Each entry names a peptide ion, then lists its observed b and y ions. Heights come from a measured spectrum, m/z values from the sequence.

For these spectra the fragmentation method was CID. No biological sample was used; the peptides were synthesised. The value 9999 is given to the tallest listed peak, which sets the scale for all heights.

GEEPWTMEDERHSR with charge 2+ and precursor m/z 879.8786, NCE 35
[
399.2099: 1200 = y3
530.2355: 200 = y8^2
555.3110: 1200 = y4
580.7593: 500 = y9^2
599.2460: 200 = b5
673.7990: 400 = y10^2
684.3536: 5097 = y5
700.2937: 400 = b6
722.3253: 9999 = y11^2
786.8466: 4799 = y12^2
792.8228: 100 = b13^2
799.3806: 900 = y6
831.3342: 500 = b7
851.3679: 300 = y13^2
928.4232: 200 = y7
960.3768: 300 = b8
1059.4636: 200 = y8
1075.4037: 900 = b9
1160.5114: 100 = y9
1204.4463: 400 = b10
1360.5474: 500 = b11
1497.6063: 200 = b12
1584.6383: 300 = b13
]

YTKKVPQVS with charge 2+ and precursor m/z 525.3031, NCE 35
[
205.1183: 300 = y2
265.1183: 900 = b2
393.2133: 1600 = b3
423.2476: 1600 = b7^2
430.2296: 2400 = y4
443.7715: 1200 = y8^2
472.7818: 9999 = b8^2
620.3766: 2400 = b5
657.3930: 1100 = y6
717.4294: 200 = b6
785.4880: 1600 = y7
845.4880: 800 = b7
886.5356: 200 = y8
]

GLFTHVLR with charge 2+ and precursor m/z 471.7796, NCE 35
[
171.1128: 500 = b2
175.1190: 600 = y1
262.6688: 1400 = y4^2
288.2030: 1100 = y2
313.1927: 1200 = y5^2
318.1812: 600 = b3
384.7238: 100 = b7^2
387.2714: 9999 = y3
419.2289: 700 = b4
443.2689: 1100 = y7^2
524.3303: 3300 = y4
556.2878: 400 = b5
625.3780: 3798 = y5
655.3562: 700 = b6
768.4403: 600 = b7
772.4464: 2400 = y6
]

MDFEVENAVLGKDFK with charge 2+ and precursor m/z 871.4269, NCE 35
[
294.1812: 2400 = y2
394.1431: 800 = b3
409.2082: 1500 = y3
496.2822: 200 = y9^2
523.1857: 1300 = b4
537.3031: 500 = y4
560.8035: 100 = y10^2
594.3246: 4399 = y5
610.3377: 1000 = y11^2
622.2542: 800 = b5
674.8590: 500 = y12^2
707.4086: 4899 = y6
724.8400: 400 = b13^2
748.3932: 9999 = y13^2
751.2967: 700 = b6
798.3741: 300 = b14^2
805.9067: 700 = y14^2
806.4771: 3300 = y7
877.5142: 600 = y8
936.3768: 1600 = b8
991.5571: 3798 = y9
1035.4452: 1500 = b9
1120.5997: 5297 = y10
1148.5293: 800 = b10
1205.5507: 400 = b11
1219.6681: 2700 = y11
1333.6456: 200 = b12
1348.7107: 500 = y12
1448.6726: 5200 = b13
1495.7792: 100 = y13
1595.7410: 600 = b14
]

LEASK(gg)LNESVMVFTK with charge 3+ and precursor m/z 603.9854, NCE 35
[
243.1339: 1700 = b2
248.1605: 200 = y2
313.1725: 200 = y5^2
314.1711: 500 = b3
322.1741: 200 = b5^2
362.7068: 300 = y6^2
378.7162: 100 = b6^2
395.2289: 900 = y3
401.2031: 300 = b4
406.2227: 200 = y7^2
435.7376: 400 = b7^2
470.7440: 300 = y8^2
494.2973: 1899 = y4
500.2589: 900 = b8^2
527.7655: 900 = y9^2
543.7749: 1000 = b9^2
584.3076: 1100 = y10^2
593.3091: 1100 = b10^2
625.3378: 3501 = y5
643.3409: 600 = b5
658.8294: 500 = b11^2
705.3765: 700 = y11^2
708.3636: 300 = b12^2
724.4062: 1899 = y6
748.8925: 600 = y12^2
756.4250: 800 = b6
781.8978: 400 = b13^2
784.4111: 9999 = y13^2
811.4382: 2300 = y7
832.4216: 400 = b14^2
848.9324: 1500 = y14^2
870.4680: 200 = b7
940.4808: 600 = y8
999.5106: 100 = b8
1054.5238: 300 = y9
]

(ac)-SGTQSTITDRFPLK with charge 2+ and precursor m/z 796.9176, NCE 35
[
260.1969: 200 = y2
288.1190: 1200 = b3
357.2496: 2300 = y3
416.1776: 1500 = b4
438.7505: 300 = y7^2
495.2926: 400 = y8^2
503.2096: 1000 = b5
504.3181: 1400 = y4
545.8164: 800 = y9^2
589.3324: 1500 = y10^2
604.2573: 300 = b6
618.7964: 200 = b11^2
653.3617: 1200 = y11^2
660.4191: 9999 = y5
667.3228: 1000 = b12^2
703.8856: 1300 = y12^2
717.3414: 400 = b7
723.8648: 1000 = b13^2
732.3963: 3000 = y13^2
775.4461: 5000 = y6
818.3890: 400 = b8
876.4938: 7797 = y7
933.4160: 400 = b9
989.5778: 4199 = y8
1089.5171: 2600 = b10
1090.6255: 4099 = y9
1177.6576: 3899 = y10
1236.5854: 5097 = b11
1305.7162: 800 = y11
1333.6383: 100 = b12
1446.7223: 2900 = b13
1463.7853: 100 = y13
]

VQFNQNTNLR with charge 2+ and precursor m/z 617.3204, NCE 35
[
175.1190: 100 = y1
228.1343: 3100 = b2
288.2030: 700 = y2
373.2012: 200 = y6^2
375.2027: 1100 = b3
402.2459: 1100 = y3
430.2227: 300 = y7^2
489.2456: 800 = b4
503.2936: 4699 = y4
567.7861: 1600 = y9^2
731.3471: 600 = b6
745.3951: 1600 = y6
832.3948: 300 = b7
859.4380: 3899 = y7
946.4377: 200 = b8
1006.5065: 9999 = y8
1059.5217: 600 = b9
]

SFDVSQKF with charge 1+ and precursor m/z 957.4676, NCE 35
[
294.1812: 1999 = y2
350.1347: 7299 = b3
422.2398: 1300 = y3
449.2031: 6098 = b4
509.2718: 5698 = y4
536.2351: 3200 = b5
608.3402: 9999 = y5
664.2937: 5800 = b6
723.3672: 3899 = y6
792.3887: 9599 = b7
870.4356: 400 = y7
]

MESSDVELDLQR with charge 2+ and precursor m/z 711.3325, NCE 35
[
261.0904: 1777 = b2
303.1775: 1333 = y2
348.1224: 889 = b3
387.2112: 222 = y6^2
416.2616: 2221 = y3
435.1544: 444 = b4
494.2589: 222 = y8^2
531.2885: 5556 = y4
537.7749: 666 = y9^2
550.1813: 1777 = b5
581.2910: 1555 = y10^2
644.3726: 4443 = y5
645.8123: 2221 = y11^2
649.2498: 3776 = b6
773.4152: 9999 = y6
778.2924: 1555 = b7
872.4836: 4665 = y7
891.3764: 1777 = b8
987.5106: 2444 = y8
1006.4034: 1333 = b9
1074.5426: 1777 = y9
1119.4874: 1111 = b10
1161.5746: 7553 = y10
1247.5460: 1555 = b11
1290.6172: 444 = y11
]

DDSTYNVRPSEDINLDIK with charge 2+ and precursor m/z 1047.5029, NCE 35
[
375.2238: 500 = y3
488.3079: 300 = y4
572.2982: 100 = y10^2
582.2042: 200 = b5
602.3508: 600 = y5
632.7756: 100 = b11^2
696.2471: 100 = b6
715.4349: 2300 = y6
746.8312: 200 = b13^2
756.9045: 200 = y13^2
795.3156: 900 = b7
830.4618: 800 = y7
838.4361: 300 = y14^2
860.3947: 500 = b15^2
888.9600: 400 = y15^2
917.9081: 500 = b16^2
932.4760: 9999 = y16^2
951.4166: 2500 = b8
959.5044: 300 = y8
974.4501: 700 = b17^2
989.9894: 2400 = y17^2
1135.5015: 200 = b10
1143.5892: 1700 = y10
1264.5441: 1100 = b11
1299.6903: 600 = y11
1379.5709: 3401 = b12
1398.7587: 200 = y12
1492.6550: 1200 = b13
1512.8016: 200 = y13
1606.6980: 600 = b14
1719.7820: 1300 = b15
1834.8090: 5898 = b16
1947.8931: 1000 = b17
]